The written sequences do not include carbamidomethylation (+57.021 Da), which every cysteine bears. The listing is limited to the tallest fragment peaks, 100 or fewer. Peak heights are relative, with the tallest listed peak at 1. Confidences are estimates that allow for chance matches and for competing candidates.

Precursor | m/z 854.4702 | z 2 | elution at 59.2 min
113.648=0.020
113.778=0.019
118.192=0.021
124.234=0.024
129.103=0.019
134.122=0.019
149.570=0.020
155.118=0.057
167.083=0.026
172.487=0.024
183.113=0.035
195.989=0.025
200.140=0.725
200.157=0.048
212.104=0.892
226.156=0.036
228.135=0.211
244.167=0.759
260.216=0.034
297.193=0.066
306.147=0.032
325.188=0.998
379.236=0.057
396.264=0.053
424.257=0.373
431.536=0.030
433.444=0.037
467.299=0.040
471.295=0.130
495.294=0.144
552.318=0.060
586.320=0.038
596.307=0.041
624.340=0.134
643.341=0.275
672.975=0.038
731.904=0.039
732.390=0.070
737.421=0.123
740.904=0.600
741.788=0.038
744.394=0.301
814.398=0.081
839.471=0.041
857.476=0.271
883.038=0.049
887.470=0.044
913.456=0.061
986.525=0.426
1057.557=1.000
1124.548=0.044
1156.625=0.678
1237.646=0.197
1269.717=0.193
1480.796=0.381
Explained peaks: 129.103 y1-H2O, 200.140 a2, 212.104 internal PN, 226.156 y2-H2O, 228.135 b2, 244.167 y2, 297.193 a3, 325.188 b3, 424.257 internal PNIV, 471.295 y4, 495.294 internal PNIVA, 552.318 b5, 586.320 y5, 624.340 internal PNIVAE, 643.341 y6, 731.904 y14-H2O²⁺, 732.390 y14-NH3²⁺, 740.904 y14²⁺, 744.394 y7, 839.471 y8-H2O, 857.476 y8, 986.525 y9, 1057.557 y10, 1156.625 y11, 1237.646 b12, 1269.717 y12, 1480.796 y14
Peptide: NIPNIVAELTGDNIPK, 0.99
PTMs: none | Theoretical neutral mass: 1706.9203 Da | Precursor error: +3.2 ppm | Share of listed intensity explained: 89% | Cleavages seen: 12 of 15 | Taxon: Homo sapiens | Measured neutral mass: 1706.926 Da | Order taken from the database: N1-I2, N13-I14, P15-K16

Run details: This sample is of Homo sapiens origin. Method used for fragmentation: HCD.